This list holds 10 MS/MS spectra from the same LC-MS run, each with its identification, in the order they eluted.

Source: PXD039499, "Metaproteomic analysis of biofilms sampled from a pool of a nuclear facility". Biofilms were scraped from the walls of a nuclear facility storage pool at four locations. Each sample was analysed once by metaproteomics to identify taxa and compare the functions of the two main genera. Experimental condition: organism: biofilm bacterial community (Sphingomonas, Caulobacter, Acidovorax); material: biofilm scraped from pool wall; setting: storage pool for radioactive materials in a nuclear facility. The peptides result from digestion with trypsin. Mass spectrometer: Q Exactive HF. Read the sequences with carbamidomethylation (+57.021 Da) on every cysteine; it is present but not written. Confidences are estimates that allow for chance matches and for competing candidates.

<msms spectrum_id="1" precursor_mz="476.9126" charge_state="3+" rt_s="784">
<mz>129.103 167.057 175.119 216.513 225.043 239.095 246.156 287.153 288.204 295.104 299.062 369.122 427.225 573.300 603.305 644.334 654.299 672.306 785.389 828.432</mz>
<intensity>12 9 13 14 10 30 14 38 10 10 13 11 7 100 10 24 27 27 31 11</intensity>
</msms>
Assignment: NRQEGSLAPTEAR - 90%
Error: +3.0 ppm; Intensity explained: 65%; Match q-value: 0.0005; Order not fixed by the main ion series: N1-S6, P9-E11
Fragment assignments:
- 573.300: y5
- 287.153: y5 2+
- 785.389: b7
- 672.306: b6
- 654.299: b6-H2O
- 644.334: y6
- 246.156: y2
- 175.119: y1

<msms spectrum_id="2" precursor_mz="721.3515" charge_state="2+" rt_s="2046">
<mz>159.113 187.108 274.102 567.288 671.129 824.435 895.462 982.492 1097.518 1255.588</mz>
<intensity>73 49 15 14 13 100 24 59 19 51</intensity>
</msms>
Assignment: SVSADSAGSISTGFR - 90%
Error: +2.7 ppm; Intensity explained: 97%; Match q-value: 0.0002; Order not fixed by the main ion series: S1-V2, S3-A4, G8-I10, S11-R15
Fragment assignments:
- 824.435: y8
- 159.113: a2
- 982.492: y10
- 1255.588: y13
- 187.108: b2
- 895.462: y9
- 1097.518: y11
- 274.102: int. SAD
- 567.288: y5

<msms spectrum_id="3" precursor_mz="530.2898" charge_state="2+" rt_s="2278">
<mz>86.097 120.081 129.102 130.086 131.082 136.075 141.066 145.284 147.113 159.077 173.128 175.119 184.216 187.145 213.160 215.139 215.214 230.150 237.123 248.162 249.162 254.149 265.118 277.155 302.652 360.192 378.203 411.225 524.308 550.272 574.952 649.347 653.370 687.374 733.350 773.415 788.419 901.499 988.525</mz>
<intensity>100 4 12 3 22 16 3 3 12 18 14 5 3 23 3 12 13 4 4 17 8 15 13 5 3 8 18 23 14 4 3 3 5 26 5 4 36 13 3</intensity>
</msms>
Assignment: ASLTYLYTK - 99%
Error: +0.2 ppm; Intensity explained: 87%; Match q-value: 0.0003; Order not fixed by the main ion series: none
Fragment assignments:
- 86.097: Imm-L/I
- 788.419: y6
- 687.374: y5
- 411.225: y3
- 187.145: int. LT-CO
- 131.082: a2
- 159.077: b2
- 378.203: int. LTY
- 248.162: y2
- 136.075: Imm-Y
- 254.149: b3-H2O
- 524.308: y4
- 265.118: int. TY
- 901.499: y7
- 215.139: int. LT
- 129.102: y1-H2O
- 147.113: y1
- 360.192: int. LTY-H2O
- 249.162: int. YL-CO
- 277.155: int. YL
- 230.150: y2-H2O
- 237.123: int. TY-CO
- 988.525: y8
- 130.086: y1-NH3
- 649.347: b6
- 141.066: b2-H2O

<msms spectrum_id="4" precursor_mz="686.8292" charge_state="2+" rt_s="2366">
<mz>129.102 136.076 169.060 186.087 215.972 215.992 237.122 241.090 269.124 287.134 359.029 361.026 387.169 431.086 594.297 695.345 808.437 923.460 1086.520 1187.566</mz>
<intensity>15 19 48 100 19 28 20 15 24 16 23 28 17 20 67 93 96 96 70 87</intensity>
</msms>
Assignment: GQTYDLTTGFNR - 99%
Error: +1.4 ppm; Intensity explained: 79%; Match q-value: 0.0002; Order not fixed by the main ion series: G1-Q2, T8-R12
Fragment assignments:
- 186.087: b2
- 923.460: y8
- 808.437: y7
- 695.345: y6
- 1187.566: y10
- 1086.520: y9
- 594.297: y5
- 169.060: b2-NH3
- 269.124: b3-H2O
- 136.076: Imm-Y
- 287.134: b3

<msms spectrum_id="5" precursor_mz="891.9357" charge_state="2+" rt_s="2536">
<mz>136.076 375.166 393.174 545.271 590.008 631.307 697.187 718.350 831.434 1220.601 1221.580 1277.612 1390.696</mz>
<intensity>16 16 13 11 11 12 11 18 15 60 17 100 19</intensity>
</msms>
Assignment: YAGTLGPYELSSGGGTPR - 90%
Error: -0.9 ppm; Intensity explained: 93%; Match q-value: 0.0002; Order not fixed by the main ion series: Y1-T4, P7-E9, S12-R18
Fragment assignments:
- 1277.612: y13
- 1220.601: y12
- 1390.696: y14
- 718.350: y8
- 1221.580: b12-H2O
- 136.076: Imm-Y
- 375.166: b4-H2O
- 831.434: y9
- 393.174: b4
- 631.307: y7
- 545.271: b6-H2O

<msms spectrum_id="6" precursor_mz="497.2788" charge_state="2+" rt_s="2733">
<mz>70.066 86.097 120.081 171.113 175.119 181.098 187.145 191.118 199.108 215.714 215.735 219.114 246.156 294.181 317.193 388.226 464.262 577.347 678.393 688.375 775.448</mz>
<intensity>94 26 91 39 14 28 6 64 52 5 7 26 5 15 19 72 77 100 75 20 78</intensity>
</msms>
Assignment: FAPTIFAAR - 99%
Error: -1.3 ppm; Intensity explained: 94%; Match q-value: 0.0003; Order not fixed by the main ion series: F1-A2
Fragment assignments:
- 577.347: y5
- 70.066: Imm-P
- 120.081: Imm-F
- 775.448: y7
- 464.262: y4
- 678.393: y6
- 388.226: y7 2+
- 191.118: a2
- 199.108: int. PT
- 171.113: int. PT-CO
- 181.098: int. PT-H2O
- 219.114: b2
- 86.097: Imm-L/I
- 317.193: y3
- 175.119: y1
- 246.156: y2

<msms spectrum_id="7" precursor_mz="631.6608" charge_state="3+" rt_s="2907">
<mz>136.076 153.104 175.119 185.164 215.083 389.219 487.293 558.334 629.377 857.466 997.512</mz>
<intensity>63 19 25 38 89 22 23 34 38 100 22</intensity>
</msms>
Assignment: FIQYVQQEPMAAAQLR - 90%
Error: -0.5 ppm; Intensity explained: 65%; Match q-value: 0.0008; Order not fixed by the main ion series: F1-Q3, Y4-E8, P9-M10, A13-L15
Fragment assignments:
- 857.466: y8
- 136.076: Imm-Y
- 629.377: y6
- 558.334: y5
- 175.119: y1
- 487.293: y4
- 389.219: b3

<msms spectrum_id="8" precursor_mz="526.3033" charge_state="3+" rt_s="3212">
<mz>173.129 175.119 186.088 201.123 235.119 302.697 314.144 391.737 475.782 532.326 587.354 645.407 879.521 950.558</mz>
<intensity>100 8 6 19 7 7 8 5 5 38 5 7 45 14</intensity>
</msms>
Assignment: SLGQQLAPHLPFLR - 99%
Error: -0.3 ppm; Intensity explained: 95%; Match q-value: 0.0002; Order not fixed by the main ion series: S1-L2, G3-L6, P11-L13
Fragment assignments:
- 173.129: a2
- 879.521: y7
- 532.326: y4
- 201.123: b2
- 950.558: y8
- 175.119: y1
- 314.144: int. GQQ
- 645.407: y5
- 235.119: int. PH
- 186.088: int. GQ
- 391.737: y6 2+
- 475.782: y8 2+

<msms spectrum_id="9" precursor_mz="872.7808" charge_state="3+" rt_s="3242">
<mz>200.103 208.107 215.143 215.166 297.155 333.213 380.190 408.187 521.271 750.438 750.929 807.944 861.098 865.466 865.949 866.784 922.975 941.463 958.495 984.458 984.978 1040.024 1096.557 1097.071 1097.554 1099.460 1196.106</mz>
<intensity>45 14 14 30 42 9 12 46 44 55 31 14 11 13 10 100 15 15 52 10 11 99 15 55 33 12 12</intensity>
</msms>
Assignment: QPAQLYADDDAGRAELLASLNASVK - 90%
Error: +0.6 ppm; Intensity explained: 76%; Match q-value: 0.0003; Order not fixed by the main ion series: Q1-P2, A11-A22, S23-K25
Fragment assignments:
- 866.784: parent-H2O 3+
- 1040.024: y20 2+
- 750.438: y15 2+
- 958.495: y19 2+
- 408.187: b4-NH3
- 200.103: int. AQ
- 521.271: b5-NH3
- 297.155: b3
- 1096.557: y21 2+
- 941.463: b18-NH3 2+
- 922.975: y18 2+
- 807.944: y16 2+
- 208.107: b2-H2O
- 865.466: y17 2+
- 1099.460: b10-H2O
- 1196.106: y23 2+
- 984.978: b19-NH3 2+
- 984.458: b9-H2O
- 333.213: y3

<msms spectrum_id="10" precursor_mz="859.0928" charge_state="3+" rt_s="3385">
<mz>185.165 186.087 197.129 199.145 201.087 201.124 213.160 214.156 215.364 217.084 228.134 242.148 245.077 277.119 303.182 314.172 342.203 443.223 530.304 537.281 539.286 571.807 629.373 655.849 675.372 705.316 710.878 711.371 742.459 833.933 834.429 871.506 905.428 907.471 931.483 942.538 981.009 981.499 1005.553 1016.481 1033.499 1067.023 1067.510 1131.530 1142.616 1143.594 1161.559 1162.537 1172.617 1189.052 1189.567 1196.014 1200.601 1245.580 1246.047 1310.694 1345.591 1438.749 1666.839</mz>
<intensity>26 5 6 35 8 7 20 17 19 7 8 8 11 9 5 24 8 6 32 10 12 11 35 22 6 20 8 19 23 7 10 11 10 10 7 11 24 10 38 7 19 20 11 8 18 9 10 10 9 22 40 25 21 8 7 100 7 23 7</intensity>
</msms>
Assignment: VVDEGDFFEVQPAHGANIITGFGR - 90%
Error: +2.4 ppm; Intensity explained: 50%; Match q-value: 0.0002; Order not fixed by the main ion series: G5-D6, E9-V10, P12-A13, G15-I19, T20-R24
Fragment assignments:
- 1310.694: y13
- 1005.553: y10
- 199.145: b2
- 314.172: b3
- 981.009: y18 2+
- 1438.749: y14
- 655.849: y13 2+
- 1189.052: y22 2+
- 1067.023: y20 2+
- 711.371: y14-NH3 2+
- 1142.616: y11
- 245.077: int. DE
- 571.807: y11 2+
- 834.429: y16 2+ 13C
- 907.471: y17 2+
- 537.281: y5
- 277.119: int. FE
- 228.134: int. VQ
- 1131.530: y21 2+
- 710.878: y14-H2O 2+
- 1345.591: b12-NH3
- 217.084: int. DE-CO
- 931.483: y9-NH3
- 833.933: y16 2+
- 1666.839: y16
- 186.087: int. AN